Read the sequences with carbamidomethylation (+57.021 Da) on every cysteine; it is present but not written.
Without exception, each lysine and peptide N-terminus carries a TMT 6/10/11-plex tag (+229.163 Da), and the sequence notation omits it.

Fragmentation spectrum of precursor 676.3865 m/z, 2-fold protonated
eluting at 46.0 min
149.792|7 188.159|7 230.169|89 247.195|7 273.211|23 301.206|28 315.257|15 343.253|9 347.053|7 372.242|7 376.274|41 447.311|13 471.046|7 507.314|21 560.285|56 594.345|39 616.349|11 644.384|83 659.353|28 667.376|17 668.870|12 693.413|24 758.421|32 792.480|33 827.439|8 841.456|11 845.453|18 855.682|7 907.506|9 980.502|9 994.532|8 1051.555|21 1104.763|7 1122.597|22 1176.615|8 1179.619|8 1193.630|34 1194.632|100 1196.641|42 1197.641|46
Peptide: AGSDVVSMK - 99%
PTMs: only the fixed ones; Precursor error: +0.1 ppm; Intensity explained: 51%; Bond coverage: 8 of 8; Measured neutral mass: 1350.758 Da; Order taken from the database: none
Fragment matches: whole tag 230.169, b4 560.285, y1 376.274, y3 594.345, y5 792.480, b6 758.421, b5 659.353, b1 301.206, y4 693.413, a1 273.211, y2 507.314, y8 1051.555, b7 845.453, precursor-H2O²⁺ 667.376, y6 907.506, b7-H2O 827.439, y7 994.532

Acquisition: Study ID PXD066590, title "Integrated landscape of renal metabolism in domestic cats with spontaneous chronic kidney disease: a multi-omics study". Source organism: Felis catus. The sample: material: kidney cortex. Enzyme used for proteolysis: trypsin. Instrument of acquisition: Orbitrap Fusion Lumos.